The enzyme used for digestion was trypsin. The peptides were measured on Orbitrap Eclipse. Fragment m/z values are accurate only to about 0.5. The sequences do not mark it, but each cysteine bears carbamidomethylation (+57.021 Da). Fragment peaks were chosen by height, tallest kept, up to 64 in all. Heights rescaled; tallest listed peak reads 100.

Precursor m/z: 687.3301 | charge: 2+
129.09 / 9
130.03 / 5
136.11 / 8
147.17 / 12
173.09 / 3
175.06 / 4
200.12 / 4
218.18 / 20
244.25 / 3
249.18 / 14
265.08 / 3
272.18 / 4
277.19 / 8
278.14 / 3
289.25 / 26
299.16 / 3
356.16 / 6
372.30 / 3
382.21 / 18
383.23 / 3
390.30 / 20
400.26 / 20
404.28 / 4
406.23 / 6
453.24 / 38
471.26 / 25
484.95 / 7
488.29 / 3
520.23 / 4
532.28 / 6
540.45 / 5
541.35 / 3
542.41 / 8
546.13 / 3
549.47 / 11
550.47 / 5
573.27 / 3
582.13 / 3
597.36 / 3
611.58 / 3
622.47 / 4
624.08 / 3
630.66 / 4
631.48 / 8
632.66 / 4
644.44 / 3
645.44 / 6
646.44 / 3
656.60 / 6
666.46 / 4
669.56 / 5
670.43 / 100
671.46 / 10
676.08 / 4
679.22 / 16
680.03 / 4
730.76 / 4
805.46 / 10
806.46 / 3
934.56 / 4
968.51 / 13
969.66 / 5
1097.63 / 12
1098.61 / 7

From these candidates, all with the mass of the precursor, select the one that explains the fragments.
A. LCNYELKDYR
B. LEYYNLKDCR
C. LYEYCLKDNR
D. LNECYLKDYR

Answer C: LYEYCLKDNR.

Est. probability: 99%
Annotated peaks: y1 +R (175.06), y2 +N (289.25), y3 +D (404.28), y4 +K (532.28), y5 +L (645.44), y6 +C (805.46), y7 +Y (968.51), y7^2 (484.95), y8 +E (1097.63), y8^2 (549.47), b2 +LY (277.19), b3 +E (406.23), y2-NH3 (272.18), a2 (249.18), imm. Y (136.11), y6 13C (806.46), y7 13C (969.66), y8 13C (1098.61)